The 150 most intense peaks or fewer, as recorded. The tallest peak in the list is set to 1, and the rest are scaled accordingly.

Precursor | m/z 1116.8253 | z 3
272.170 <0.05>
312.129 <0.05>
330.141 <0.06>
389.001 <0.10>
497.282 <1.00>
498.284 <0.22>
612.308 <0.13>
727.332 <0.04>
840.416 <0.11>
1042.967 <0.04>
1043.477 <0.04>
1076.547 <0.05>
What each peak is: 272.17 is y2 +PR, 497.28 is y4 +PQ, 612.31 is y5 +D, 727.33 is y6 +D, 840.42 is y7 +L, 1076.55 is y9 +HV, 1042.97 is y18(2+), 330.14 is b3 +NSQ, 312.13 is b3-H2O, 498.28 is y4 iso1, 1043.48 is y18(2+) iso1
First choice: NSQFDNNNSGSVTNEDVDTFSHVLDDPQPR
Match probability: 0.90
Other possibilities: none
Mods: none | Chemical formula: C138H206N42O56 | Theoretical neutral mass: 3347.4563 Da | Precursor error: -0.7 ppm | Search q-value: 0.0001 | Protein's organism: Saccharomyces cerevisiae | Observed mass: 3347.454 Da | Stretches of unproven order: N1-Q3, F4-V12, T13-S21, H22-V23, P27-Q28, P29-R30

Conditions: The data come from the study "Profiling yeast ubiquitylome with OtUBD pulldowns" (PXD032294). Derived from Saccharomyces cerevisiae. Experimental condition: material: whole cell lysate, affinity pulldown eluate; medium: YPD; time: mid-exponential phase. The protease used was trypsin. Measurements were performed with Q Exactive as the instrument.